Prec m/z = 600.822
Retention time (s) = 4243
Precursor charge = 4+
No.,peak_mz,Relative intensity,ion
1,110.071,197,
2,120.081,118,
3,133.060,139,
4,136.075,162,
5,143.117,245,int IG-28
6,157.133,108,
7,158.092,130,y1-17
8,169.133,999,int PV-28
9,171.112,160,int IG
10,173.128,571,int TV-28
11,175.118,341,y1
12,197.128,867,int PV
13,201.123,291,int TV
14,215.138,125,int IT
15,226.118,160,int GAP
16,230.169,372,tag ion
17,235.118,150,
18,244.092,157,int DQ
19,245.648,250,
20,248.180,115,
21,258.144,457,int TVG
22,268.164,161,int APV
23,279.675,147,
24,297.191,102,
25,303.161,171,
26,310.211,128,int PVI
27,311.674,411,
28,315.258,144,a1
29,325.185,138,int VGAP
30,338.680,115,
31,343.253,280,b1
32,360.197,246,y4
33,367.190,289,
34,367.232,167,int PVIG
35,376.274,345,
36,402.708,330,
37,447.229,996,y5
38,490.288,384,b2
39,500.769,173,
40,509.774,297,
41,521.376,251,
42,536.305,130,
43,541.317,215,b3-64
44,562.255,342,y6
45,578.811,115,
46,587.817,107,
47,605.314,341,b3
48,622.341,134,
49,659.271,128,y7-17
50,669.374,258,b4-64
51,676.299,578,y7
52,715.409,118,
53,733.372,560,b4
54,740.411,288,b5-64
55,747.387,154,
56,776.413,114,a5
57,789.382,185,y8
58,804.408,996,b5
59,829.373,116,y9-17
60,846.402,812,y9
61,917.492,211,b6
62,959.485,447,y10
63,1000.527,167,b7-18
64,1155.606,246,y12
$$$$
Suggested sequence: (tmt)-IM(ox)DQAITVGAPVIGLNDSGGAR (prob. 0.99)
Modified residues: a TMT 6/10/11-plex tag on the N-terminus and oxidation on M2 | Formula: C99[13C]4H175N28[15N]O34S | Monoisotopic mass: 2399.2681 Da | Explained intensity: 75% | Cleavages seen: 15 of 21 | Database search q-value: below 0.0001 | Source protein: Propionyl-CoA carboxylase beta chain, mitochondrial (Pccb, Q99MN9) | Order taken from the database: T7-A10, P11-V12, G19-A21

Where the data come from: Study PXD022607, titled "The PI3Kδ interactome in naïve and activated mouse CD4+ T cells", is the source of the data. Species sampled: Mus musculus. Protein cleavage by trypsin. The fragmentation method was HCD, and the measurements were made on Q Exactive Plus.